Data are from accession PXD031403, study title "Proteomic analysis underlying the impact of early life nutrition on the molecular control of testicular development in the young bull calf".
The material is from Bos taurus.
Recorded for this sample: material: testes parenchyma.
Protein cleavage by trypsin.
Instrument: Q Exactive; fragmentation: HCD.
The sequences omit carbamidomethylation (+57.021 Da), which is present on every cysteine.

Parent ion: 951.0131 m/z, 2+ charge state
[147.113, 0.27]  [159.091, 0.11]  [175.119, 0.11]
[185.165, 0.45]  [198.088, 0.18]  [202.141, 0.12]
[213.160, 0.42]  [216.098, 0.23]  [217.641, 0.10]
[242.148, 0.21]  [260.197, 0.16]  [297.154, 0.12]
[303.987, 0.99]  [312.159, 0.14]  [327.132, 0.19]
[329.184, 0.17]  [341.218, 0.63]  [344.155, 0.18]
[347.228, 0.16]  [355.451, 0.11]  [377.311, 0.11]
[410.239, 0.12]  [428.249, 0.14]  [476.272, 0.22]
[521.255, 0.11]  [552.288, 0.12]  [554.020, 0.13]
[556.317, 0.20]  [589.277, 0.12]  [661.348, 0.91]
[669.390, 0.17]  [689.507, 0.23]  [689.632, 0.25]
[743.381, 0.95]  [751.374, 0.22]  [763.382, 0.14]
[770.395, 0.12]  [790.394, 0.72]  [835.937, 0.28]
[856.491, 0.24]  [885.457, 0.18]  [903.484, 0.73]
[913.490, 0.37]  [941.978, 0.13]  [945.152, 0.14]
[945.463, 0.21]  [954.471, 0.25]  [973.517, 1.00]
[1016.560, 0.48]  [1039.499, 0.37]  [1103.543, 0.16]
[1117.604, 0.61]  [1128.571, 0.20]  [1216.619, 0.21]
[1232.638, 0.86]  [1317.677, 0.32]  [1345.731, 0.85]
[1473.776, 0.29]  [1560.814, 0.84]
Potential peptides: {"VLQSQLDTLLEGQESIK": "very strong"}
Theoretical neutral mass: 1900.0153 Da
Intensity explained: 57%
Backbone bonds with an ion: 14 of 16
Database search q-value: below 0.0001
Protein match: Tripartite motif-containing protein 2 (TRIM2, A4IF63)
Order taken from the database: V1-L2, G12-Q13
Annotation: 661.35 -> y6+, 1232.64 -> y11+, 1345.73 -> y12+, 1560.81 -> y14+, 903.48 -> y8+, 790.39 -> y7+, 341.22 -> b3+, 1117.60 -> y10+, 1016.56 -> y9+, 185.17 -> a2+, 213.16 -> b2+, 1473.78 -> y13+, 835.94 -> y15-H2O++, 147.11 -> y1+, 216.10 -> int. QS, 476.27 -> y4+, 242.15 -> int. LQ, 556.32 -> b5+, 198.09 -> int. QS-H2O, 885.46 -> b8+, 344.16 -> int. QSQ, 669.39 -> b6+, 329.18 -> int. LQS, 260.20 -> y2+, 347.23 -> y3+, 428.25 -> b4+, 410.24 -> b4-H2O+